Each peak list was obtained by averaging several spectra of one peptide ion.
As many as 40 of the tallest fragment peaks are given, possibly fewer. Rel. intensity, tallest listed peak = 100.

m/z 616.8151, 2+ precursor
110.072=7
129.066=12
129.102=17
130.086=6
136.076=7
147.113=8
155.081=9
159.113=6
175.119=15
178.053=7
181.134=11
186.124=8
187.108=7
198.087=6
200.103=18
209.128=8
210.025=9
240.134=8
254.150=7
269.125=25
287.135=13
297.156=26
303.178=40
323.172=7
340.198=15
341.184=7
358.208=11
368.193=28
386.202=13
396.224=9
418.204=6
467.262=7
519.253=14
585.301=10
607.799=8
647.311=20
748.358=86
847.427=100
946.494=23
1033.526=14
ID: AGASVVTQTDQR - very strong, 99%
Mods: none
Molecular formula: C49H85N17O20
Calculated monoisotopic mass: 1231.6157 Da
Explained intensity: 69%
Backbone bonds with an ion: 10 of 11
Order not fixed by the main ion series: A1-G2
Peak identities: y1 at 175.119, y2 at 303.178, y3 at 418.204, y4 at 519.253, y5 at 647.311, y6 at 748.358, y7 at 847.427, y8 at 946.494, y9 at 1033.526, b2 at 129.066, b3 at 200.103, b4 at 287.135, b5 at 386.202, b4-H2O at 269.125, b5-H2O at 368.193, b6-H2O at 467.262, a5 at 358.208, internal SV-CO at 159.113, internal SV at 187.108

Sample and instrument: Organism(s): Escherichia coli. Peptides were fragmented with HCD.